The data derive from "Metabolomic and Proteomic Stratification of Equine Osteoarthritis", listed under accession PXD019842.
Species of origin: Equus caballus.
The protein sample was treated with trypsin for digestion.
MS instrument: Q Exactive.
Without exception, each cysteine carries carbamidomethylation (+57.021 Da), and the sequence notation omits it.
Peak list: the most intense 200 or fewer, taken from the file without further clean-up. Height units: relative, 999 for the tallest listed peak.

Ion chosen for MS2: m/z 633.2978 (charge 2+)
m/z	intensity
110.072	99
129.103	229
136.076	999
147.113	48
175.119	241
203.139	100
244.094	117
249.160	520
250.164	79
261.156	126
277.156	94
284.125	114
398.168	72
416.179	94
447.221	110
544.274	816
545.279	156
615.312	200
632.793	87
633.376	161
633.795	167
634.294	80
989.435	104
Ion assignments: 147.11: y1; 261.16: y2; 447.22: y4; 544.27: y5; 615.31: y6; 989.44: y9; 277.16: b2; 129.10: y1-H2O; 249.16: a2; 244.09: internal EN; 284.13: internal PGE; 398.17: internal PGEN; 136.08: immonium Y; 250.16: a2 isotope; 545.28: y5 isotope
Rank 1: IYENMAPGENK - secure
Theoretical neutral mass: 1264.5758 Da | Mass error: +4.2 ppm | Cleavages seen: 6 of 10 | Protein match: 26S proteasome non-ATPase regulatory subunit 2 (PSMD2, F6UQI3) | Location: 109-119 | Organism: Equus caballus | Observed mass: 1264.581 Da | Residues whose order the peaks leave open: I1-Y2, E3-M5, G8-E9